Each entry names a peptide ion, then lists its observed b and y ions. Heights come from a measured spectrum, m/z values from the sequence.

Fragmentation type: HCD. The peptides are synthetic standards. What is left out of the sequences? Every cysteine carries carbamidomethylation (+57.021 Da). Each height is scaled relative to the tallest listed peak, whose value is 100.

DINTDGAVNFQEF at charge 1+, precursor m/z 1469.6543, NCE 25
687.29, 100 "b7";
1047.47, 97 "b10";
786.36, 85 "b8";
684.30, 45 "y5";
1304.58, 33 "b12";
783.37, 27 "y6";
423.19, 25 "y3";
900.41, 20 "b9";
1175.53, 20 "b11";
911.43, 19 "y8";
559.24, 17 "b5";
570.26, 17 "y4";
1127.50, 15 "y10";
444.21, 14 "b4"

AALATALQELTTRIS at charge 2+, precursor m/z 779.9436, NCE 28
256.17, 100 "b3";
947.52, 94 "y8";
577.33, 78 "y5";
1060.60, 77 "y9";
1232.68, 65 "y11";
499.29, 62 "b6";
819.46, 58 "y7";
327.20, 55 "b4";
1131.64, 54 "y10";
476.28, 45 "y4";
410.23, 41 "y7^2";
690.41, 41 "y6";
375.24, 40 "y3";
428.25, 37 "b5";
612.37, 30 "b7";
1303.72, 25 "y12";
869.47, 23 "b9";
670.88, 21 "b13^2";
219.13, 17 "y2";
982.56, 13 "b10";
1340.75, 13 "b13";
740.43, 12 "b8";
143.08, 9 "b2";
727.42, 6 "b14^2";
1083.60, 6 "b11";
652.36, 5 "y12^2";
530.80, 3 "y9^2";
708.91, 3 "y13^2";
1416.81, 3 "y13";
616.85, 2 "y11^2";
474.26, 1 "y8^2"

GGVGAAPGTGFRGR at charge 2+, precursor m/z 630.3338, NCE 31
847.45, 100 "y8";
424.23, 92 "y8^2";
523.78, 41 "y11^2";
342.18, 35 "b5";
459.75, 33 "y9^2";
413.21, 32 "b6";
573.31, 27 "y12^2";
271.14, 20 "b4";
918.49, 20 "y9";
495.27, 18 "y10^2";
232.14, 15 "y2";
214.12, 14 "b3";
175.12, 10 "y1";
750.40, 7 "y7";
989.53, 7 "y10"

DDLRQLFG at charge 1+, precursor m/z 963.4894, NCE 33
733.44, 100 "y6";
848.46, 14 "y7";
500.25, 11 "b4";
344.15, 3 "b3";
223.11, 2 "y2";
620.35, 2 "y5";
628.30, 2 "b5";
741.39, 2 "b6";
888.46, 2 "b7";
231.06, 1 "b2";
464.25, 1 "y4"

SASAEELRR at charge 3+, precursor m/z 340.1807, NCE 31
430.73, 100 "y7^2";
159.08, 25 "b2";
175.12, 25 "y1";
466.25, 20 "y8^2";
387.22, 18 "y6^2";
222.66, 11 "y3^2";
351.70, 9 "y5^2";
287.18, 8 "y4^2";
573.35, 3 "y4";
444.30, 2 "y3";
702.39, 2 "y5"

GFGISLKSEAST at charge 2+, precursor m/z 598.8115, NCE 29
822.42, 100 "y8";
262.12, 96 "b3";
120.07, 94 "y1";
205.10, 47 "b2";
207.10, 47 "y2";
992.53, 31 "y10";
990.53, 28 "b10";
622.30, 22 "y6";
735.39, 21 "y7";
1077.56, 18 "b11";
468.26, 16 "y9^2";
919.49, 13 "b9";
375.20, 12 "b4";
462.23, 10 "b5";
935.50, 8 "y9";
575.32, 5 "b6";
278.13, 3 "y3"